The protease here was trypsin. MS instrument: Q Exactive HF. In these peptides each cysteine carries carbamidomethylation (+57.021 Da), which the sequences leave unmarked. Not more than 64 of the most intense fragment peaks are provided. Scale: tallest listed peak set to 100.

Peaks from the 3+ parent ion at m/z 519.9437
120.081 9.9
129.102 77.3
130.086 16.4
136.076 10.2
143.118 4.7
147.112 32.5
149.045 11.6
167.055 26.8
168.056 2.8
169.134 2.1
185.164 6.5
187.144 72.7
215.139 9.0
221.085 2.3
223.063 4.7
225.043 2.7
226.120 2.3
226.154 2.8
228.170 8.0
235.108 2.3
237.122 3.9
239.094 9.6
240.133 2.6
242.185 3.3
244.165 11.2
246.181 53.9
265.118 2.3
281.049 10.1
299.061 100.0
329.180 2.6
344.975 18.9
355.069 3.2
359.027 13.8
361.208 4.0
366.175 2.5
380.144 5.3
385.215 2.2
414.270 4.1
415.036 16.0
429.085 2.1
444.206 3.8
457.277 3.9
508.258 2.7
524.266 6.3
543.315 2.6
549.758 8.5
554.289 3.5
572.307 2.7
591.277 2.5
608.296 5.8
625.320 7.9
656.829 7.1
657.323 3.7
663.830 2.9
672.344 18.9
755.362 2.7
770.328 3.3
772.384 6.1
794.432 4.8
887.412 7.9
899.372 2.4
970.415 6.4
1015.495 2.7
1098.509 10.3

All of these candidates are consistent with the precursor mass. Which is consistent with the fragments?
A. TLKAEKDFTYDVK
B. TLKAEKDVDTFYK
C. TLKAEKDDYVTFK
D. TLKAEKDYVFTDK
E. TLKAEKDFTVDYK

Candidate A, TLKAEKDFTYDVK. b and y ions matched: 15 for A, 11 for B, 12 for C, 11 for D and 13 for E.

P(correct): 0.99
Marked peaks:
147.112: y1
246.181: y2
361.208: y3
524.266: y4
625.320: y5
772.384: y6
887.412: y7
444.206: y7(2+)
508.258: y8(2+)
608.296: y10(2+)
672.344: y11(2+)
215.139: b2
414.270: b4
543.315: b5
656.829: b11(2+)
129.102: y1-H2O
130.086: y1-NH3
228.170: y2-H2O
755.362: y6-NH3
663.830: y11-NH3(2+)
187.144: a2
237.122: TY-CO internal
242.185: LK internal
265.118: TY internal
329.180: KAE internal
380.144: TYD internal
457.277: KAEK internal
120.081: F immonium
136.076: Y immonium